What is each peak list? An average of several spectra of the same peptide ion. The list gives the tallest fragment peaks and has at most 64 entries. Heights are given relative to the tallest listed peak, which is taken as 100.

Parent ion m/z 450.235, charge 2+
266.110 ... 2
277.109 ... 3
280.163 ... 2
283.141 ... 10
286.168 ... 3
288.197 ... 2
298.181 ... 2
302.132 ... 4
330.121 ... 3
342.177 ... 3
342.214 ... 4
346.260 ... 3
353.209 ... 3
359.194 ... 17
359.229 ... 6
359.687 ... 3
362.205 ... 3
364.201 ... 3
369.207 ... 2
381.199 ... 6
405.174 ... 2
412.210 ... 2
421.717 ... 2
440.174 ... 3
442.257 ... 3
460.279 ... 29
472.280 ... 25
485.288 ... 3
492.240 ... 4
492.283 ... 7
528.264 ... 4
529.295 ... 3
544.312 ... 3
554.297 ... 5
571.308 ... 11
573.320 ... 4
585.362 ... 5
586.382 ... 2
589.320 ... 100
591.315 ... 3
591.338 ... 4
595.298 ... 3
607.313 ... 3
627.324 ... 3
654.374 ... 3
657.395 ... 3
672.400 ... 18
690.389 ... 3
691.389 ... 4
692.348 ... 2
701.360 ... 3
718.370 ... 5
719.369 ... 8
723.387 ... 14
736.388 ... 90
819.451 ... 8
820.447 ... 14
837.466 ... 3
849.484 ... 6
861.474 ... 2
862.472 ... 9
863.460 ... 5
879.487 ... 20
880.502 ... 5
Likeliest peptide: YFETALR - 99%
Modifications: none
Elemental formula: C42H62N10O12
Calculated mass: 898.4549 Da
Order not shown by the fragments: L6-R7
Assignments:
266.110 ... 2 <unassigned>
277.109 ... 3 <int. FE>
280.163 ... 2 <unassigned>
283.141 ... 10 <a2>
286.168 ... 3 <int. TAL>
288.197 ... 2 <y2>
298.181 ... 2 <unassigned>
302.132 ... 4 <int. ETA>
330.121 ... 3 <unassigned>
342.177 ... 3 <unassigned>
342.214 ... 4 <y3-17>
346.260 ... 3 <unassigned>
353.209 ... 3 <unassigned>
359.194 ... 17 <unassigned>
359.229 ... 6 <y3>
359.687 ... 3 <y6-18^2+>
362.205 ... 3 <unassigned>
364.201 ... 3 <unassigned>
369.207 ... 2 <unassigned>
381.199 ... 6 <unassigned>
405.174 ... 2 <unassigned>
412.210 ... 2 <unassigned>
421.717 ... 2 <unassigned>
440.174 ... 3 <b3>
442.257 ... 3 <unassigned>
460.279 ... 29 <y4>
472.280 ... 25 <unassigned>
485.288 ... 3 <unassigned>
492.240 ... 4 <unassigned>
492.283 ... 7 <unassigned>
528.264 ... 4 <unassigned>
529.295 ... 3 <unassigned>
544.312 ... 3 <unassigned>
554.297 ... 5 <unassigned>
571.308 ... 11 <y5-18>
573.320 ... 4 <unassigned>
585.362 ... 5 <unassigned>
586.382 ... 2 <unassigned>
589.320 ... 100 <y5>
591.315 ... 3 <unassigned>
591.338 ... 4 <unassigned>
595.298 ... 3 <unassigned>
607.313 ... 3 <unassigned>
627.324 ... 3 <unassigned>
654.374 ... 3 <unassigned>
657.395 ... 3 <unassigned>
672.400 ... 18 <unassigned>
690.389 ... 3 <unassigned>
691.389 ... 4 <unassigned>
692.348 ... 2 <unassigned>
701.360 ... 3 <unassigned>
718.370 ... 5 <y6-18>
719.369 ... 8 <y6-17>
723.387 ... 14 <unassigned>
736.388 ... 90 <y6>
819.451 ... 8 <unassigned>
820.447 ... 14 <unassigned>
837.466 ... 3 <unassigned>
849.484 ... 6 <unassigned>
861.474 ... 2 <unassigned>
862.472 ... 9 <unassigned>
863.460 ... 5 <unassigned>
879.487 ... 20 <unassigned>
880.502 ... 5 <unassigned>

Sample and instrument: Biological source: Zea mays. The peptide ions were fragmented by CID.